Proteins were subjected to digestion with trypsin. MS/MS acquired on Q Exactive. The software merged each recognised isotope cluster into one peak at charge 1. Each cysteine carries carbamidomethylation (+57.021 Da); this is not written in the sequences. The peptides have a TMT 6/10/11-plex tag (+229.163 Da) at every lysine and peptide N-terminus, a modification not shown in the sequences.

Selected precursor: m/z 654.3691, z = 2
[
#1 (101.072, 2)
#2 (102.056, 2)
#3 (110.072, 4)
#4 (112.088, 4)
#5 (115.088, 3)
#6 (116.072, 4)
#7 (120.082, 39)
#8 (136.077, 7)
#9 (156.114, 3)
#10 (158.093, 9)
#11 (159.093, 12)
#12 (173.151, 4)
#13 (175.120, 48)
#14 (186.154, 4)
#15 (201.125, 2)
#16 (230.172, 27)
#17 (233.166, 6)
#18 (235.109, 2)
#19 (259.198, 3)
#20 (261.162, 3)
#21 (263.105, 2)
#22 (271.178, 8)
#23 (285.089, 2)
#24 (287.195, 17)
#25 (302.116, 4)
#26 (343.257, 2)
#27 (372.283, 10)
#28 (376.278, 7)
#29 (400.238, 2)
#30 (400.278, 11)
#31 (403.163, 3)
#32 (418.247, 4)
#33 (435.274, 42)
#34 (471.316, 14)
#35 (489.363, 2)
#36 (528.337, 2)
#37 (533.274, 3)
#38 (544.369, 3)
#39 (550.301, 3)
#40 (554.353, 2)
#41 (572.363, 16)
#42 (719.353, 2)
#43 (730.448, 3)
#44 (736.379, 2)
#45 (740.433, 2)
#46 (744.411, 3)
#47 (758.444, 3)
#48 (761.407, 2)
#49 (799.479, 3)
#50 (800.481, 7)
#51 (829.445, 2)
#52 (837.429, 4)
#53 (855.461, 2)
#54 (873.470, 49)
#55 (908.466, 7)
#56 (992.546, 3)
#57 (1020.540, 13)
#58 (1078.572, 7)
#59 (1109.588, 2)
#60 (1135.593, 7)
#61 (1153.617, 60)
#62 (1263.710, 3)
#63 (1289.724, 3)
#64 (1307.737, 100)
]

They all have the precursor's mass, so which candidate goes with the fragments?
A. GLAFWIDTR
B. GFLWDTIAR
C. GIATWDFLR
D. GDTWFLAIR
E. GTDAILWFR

Candidate C, GIATWDFLR.

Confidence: 99%
Fragment ions:
112.088 Imm-R-NH3
120.082 Imm-F
158.093 y1-NH3
159.093 Imm-W
175.120 y1
230.172 intact tag
233.166 int(FL-CO)
235.109 int(DF-CO)
259.198 a1
261.162 int(FL)
263.105 int(DF)
271.178 y2-NH3
287.195 b1
302.116 int(WD)
372.283 a2
400.278 b2
403.163 int(TWD)
418.247 y3-NH3
435.274 y3
471.316 b3
533.274 y4-NH3
544.369 a4
550.301 y4
554.353 b4-H2O
572.363 b4
719.353 y5-NH3
730.448 a5
736.379 y5
740.433 b5-H2O
758.444 b5
837.429 y6
855.461 b6-H2O
873.470 b6
908.466 y7
992.546 a7
1020.540 b7
1307.737 precursor